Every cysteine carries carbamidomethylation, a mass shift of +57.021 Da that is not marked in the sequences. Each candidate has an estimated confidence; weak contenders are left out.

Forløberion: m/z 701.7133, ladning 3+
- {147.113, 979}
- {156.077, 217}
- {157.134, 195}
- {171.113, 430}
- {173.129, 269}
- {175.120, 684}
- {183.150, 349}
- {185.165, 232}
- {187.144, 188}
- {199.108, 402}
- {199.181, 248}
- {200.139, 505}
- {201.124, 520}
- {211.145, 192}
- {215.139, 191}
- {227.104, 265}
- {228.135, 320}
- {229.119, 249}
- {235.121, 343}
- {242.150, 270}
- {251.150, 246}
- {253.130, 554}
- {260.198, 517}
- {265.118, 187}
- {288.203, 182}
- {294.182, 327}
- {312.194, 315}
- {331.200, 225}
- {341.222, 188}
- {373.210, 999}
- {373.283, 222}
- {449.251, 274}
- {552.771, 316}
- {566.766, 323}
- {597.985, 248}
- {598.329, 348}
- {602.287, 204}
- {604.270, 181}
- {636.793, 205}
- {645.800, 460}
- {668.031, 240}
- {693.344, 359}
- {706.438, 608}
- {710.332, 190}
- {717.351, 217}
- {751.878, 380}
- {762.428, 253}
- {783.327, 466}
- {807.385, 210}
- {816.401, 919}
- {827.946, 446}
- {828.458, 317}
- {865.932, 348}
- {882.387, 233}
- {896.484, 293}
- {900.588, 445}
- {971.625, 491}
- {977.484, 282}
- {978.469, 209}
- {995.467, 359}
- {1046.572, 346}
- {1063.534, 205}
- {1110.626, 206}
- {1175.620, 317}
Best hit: TPLHMAASEGHASIVEVLLK, near certain, 99%
Modifications: none | Precursor error: -0.6 ppm | Bonds covered: 14 of 19 | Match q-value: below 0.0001 | From protein: GA-binding protein subunit beta-1 (GABPB1, Q06547) | Protein positions: 73-92 | Neutral mass: 2102.118 Da | Residues whose order the peaks leave open: A6-G10, I14-V15
Peak labels: y1 147.113 | b16++ 816.401 | internal SI 201.124 | y2 260.198 | y9 971.625 | b13++ 645.800 | y16++ 827.946 | y8 900.588 | a2 171.113 | b2 199.108 | b15++ 751.878 | b10 995.467 | b14-H2O++ 693.344 | internal PL-CO 183.150 | b17++ 865.932 | b3-H2O 294.182 | b11++ 566.766 | b3 312.194 | y17++ 896.484 | b4 449.251 | internal SI-CO 173.129 | y15++ 762.428 | internal VE 229.119 | y17+++ 597.985 | internal LH 251.150 | y19+++ 668.031 | y3 373.283 | b16-H2O++ 807.385 | b13-H2O++ 636.793 | b12++ 602.287 | internal PL 211.145 | y3++ 187.144

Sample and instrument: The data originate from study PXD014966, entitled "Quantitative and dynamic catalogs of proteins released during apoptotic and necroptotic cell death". Origin (species): Homo sapiens. Recorded for this sample: time: 3 h; method: label-free. Protein digestion was performed with trypsin. The peptide ions were fragmented by HCD.